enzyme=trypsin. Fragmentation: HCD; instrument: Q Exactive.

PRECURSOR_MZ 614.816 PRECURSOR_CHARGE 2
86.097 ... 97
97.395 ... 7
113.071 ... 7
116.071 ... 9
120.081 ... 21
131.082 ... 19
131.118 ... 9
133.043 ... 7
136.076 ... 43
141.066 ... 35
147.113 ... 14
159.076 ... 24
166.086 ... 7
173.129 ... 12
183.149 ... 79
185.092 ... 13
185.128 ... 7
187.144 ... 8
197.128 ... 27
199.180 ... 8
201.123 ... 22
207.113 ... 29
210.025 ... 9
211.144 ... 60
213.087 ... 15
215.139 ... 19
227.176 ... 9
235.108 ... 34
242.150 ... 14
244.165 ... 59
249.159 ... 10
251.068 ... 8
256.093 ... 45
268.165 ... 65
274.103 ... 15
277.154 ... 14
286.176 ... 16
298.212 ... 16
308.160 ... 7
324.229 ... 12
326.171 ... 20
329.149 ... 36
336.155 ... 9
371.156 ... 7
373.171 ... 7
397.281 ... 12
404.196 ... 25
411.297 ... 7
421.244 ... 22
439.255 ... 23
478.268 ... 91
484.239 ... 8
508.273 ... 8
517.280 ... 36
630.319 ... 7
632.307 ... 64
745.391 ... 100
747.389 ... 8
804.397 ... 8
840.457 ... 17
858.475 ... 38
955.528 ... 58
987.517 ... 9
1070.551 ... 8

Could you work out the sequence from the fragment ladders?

The precursor appears at m/z 614.816 with charge 2+; its neutral mass is 1227.617 Da.

Series: y; read from: C-terminus; start: water plus a proton (19.018):
y1 147.113: +128.095 = K
y2 244.165: +97.052 = P
y3 404.196: +160.031 = C(+57.02)
y4 517.280: +113.084 = L/I
y5 632.307: +115.027 = D
y6 745.391: +113.084 = L/I
y7 858.475: +113.084 = L/I
y8 955.528: +97.053 = P
y9 1070.551: +115.023 = D
Spacing between the final y ion and MH+: 158.07 = a gap (could be A + S, or G + T, in either order)

b ladder as read from the N-terminus, with a proton (1.007) as the base:
b2 159.076: +158.069 = a gap (could be A + S, or G + T, in either order)
b3 274.103: +115.027 = D
b4 371.156: +97.053 = P
b5 484.239: +113.083 = L/I

From these steps alone: <gap 158.069>DPLLDLC(+57.02)PK. Any L could be I.

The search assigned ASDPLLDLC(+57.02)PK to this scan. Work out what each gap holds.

The gap of 158.069 is AS, calculated 158.069.
Whole peptide: calculated 1227.617 Da, measured 1227.617.

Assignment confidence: very strong
Assignments: 147.11 is y1 | 244.17 is y2 | 404.20 is y3 | 517.28 is y4 | 632.31 is y5 | 745.39 is y6 | 858.48 is y7 | 955.53 is y8 | 478.27 is y8^2+ | 1070.55 is y9 | 159.08 is b2 | 274.10 is b3 | 371.16 is b4 | 484.24 is b5 | 840.46 is y7-H2O | 141.07 is b2-H2O | 256.09 is b3-H2O | 131.08 is a2 | 183.15 is int PL-CO | 185.09 is int DP-CO | 199.18 is int LL-CO | 211.14 is int PL | 213.09 is int DP | 227.18 is int LL | 324.23 is int PLL | 326.17 is int DPL | 439.26 is int DPLL | 86.10 is L/I immonium | 133.04 is C(cam) immonium